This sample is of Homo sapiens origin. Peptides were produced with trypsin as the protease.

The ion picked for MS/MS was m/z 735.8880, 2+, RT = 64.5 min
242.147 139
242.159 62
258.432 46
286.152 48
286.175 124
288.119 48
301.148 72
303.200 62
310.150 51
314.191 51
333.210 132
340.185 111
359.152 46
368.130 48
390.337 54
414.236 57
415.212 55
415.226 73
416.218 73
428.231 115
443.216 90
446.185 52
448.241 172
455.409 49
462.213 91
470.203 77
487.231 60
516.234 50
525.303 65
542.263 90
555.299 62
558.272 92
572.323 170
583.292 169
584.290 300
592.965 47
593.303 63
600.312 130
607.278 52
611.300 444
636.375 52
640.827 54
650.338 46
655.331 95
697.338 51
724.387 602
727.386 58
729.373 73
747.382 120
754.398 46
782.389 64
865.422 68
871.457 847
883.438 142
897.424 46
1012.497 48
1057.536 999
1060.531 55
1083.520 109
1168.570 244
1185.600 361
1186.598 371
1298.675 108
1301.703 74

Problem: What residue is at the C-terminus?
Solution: Residue: lysine (K).

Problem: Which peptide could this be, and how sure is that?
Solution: TALQWFIYDSVK
Certainty: 99%
Other possibilities: none

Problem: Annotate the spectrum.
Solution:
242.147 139 ?
242.159 62 ?
258.432 46 ?
286.152 48 ?
286.175 124 b3
288.119 48 ?
301.148 72 ?
303.200 62 ?
310.150 51 ?
314.191 51 ?
333.210 132 y3
340.185 111 ?
359.152 46 ?
368.130 48 ?
390.337 54 ?
414.236 57 b4
415.212 55 ?
415.226 73 ?
416.218 73 ?
428.231 115 internal LQW
443.216 90 ?
446.185 52 ?
448.241 172 y4
455.409 49 ?
462.213 91 internal QWF
470.203 77 ?
487.231 60 ?
516.234 50 ?
525.303 65 ?
542.263 90 ?
555.299 62 ?
558.272 92 ?
572.323 170 ?
583.292 169 b5-NH3
584.290 300 y9-H2O++
592.965 47 ?
593.303 63 y9++
600.312 130 b5
607.278 52 ?
611.300 444 y5
636.375 52 ?
640.827 54 ?
650.338 46 ?
655.331 95 ?
697.338 51 ?
724.387 602 y6
727.386 58 ?
729.373 73 b6-H2O
747.382 120 b6
754.398 46 ?
782.389 64 ?
865.422 68 ?
871.457 847 y7
883.438 142 ?
897.424 46 ?
1012.497 48 ?
1057.536 999 y8
1060.531 55 ?
1083.520 109 ?
1168.570 244 y9-NH3
1185.600 361 y9
1186.598 371 y9 13C
1298.675 108 y10
1301.703 74 ?

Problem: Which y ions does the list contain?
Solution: y3, y4, y5, y6, y7, y8, y9 and y10.

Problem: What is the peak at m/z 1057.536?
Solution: Ion y8 is the peak at m/z 1057.536: the last 8 residues (WFIYDSVK), charge 1+.

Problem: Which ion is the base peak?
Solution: The annotation at m/z 1057.536 is y8, which stands for the last 8 residues (WFIYDSVK), charge 1+.